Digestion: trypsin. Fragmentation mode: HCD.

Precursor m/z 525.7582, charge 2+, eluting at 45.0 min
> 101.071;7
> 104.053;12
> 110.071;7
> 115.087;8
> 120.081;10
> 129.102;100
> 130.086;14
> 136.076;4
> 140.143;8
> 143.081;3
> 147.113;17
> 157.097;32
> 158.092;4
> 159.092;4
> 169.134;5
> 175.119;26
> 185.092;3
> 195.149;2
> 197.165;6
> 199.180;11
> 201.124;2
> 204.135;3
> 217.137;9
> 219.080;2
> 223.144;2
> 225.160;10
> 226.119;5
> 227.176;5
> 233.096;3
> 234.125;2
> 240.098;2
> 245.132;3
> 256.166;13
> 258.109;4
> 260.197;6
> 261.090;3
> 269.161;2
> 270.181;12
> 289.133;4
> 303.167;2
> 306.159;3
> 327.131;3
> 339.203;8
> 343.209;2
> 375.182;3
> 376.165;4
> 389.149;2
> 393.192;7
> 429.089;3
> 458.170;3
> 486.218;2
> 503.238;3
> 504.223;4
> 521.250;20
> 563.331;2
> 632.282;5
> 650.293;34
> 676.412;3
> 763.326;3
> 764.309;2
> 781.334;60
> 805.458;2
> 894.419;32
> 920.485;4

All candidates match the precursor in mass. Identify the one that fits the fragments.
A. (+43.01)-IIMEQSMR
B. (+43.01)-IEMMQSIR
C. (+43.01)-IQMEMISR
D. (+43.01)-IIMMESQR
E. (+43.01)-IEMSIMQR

(+43.01)-IIMEQSMR, choice A. Matched b and y ions by option: 9 for A, 4 for B, 3 for C, 6 for D and 3 for E.

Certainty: 99%
What each peak is:
129.102  a1
781.334  y6
650.293  y5
157.097  b1
894.419  y7
175.119  y1
521.250  y4
270.181  b2
104.053  immonium M
217.137  int(IM-CO)
393.192  y3
101.071  immonium Q
632.282  y5-H2O
376.165  y3-NH3
289.133  y2-NH3
504.223  y4-NH3
158.092  y1-NH3
258.109  int(EQ)
233.096  int(ME-CO)
261.090  int(ME)
245.132  int(IM)
306.159  y2
503.238  y4-H2O
375.182  y3-H2O
763.326  y6-H2O
219.080  int(SM)
389.149  int(MEQ)
764.309  y6-NH3
240.098  int(EQ-H2O)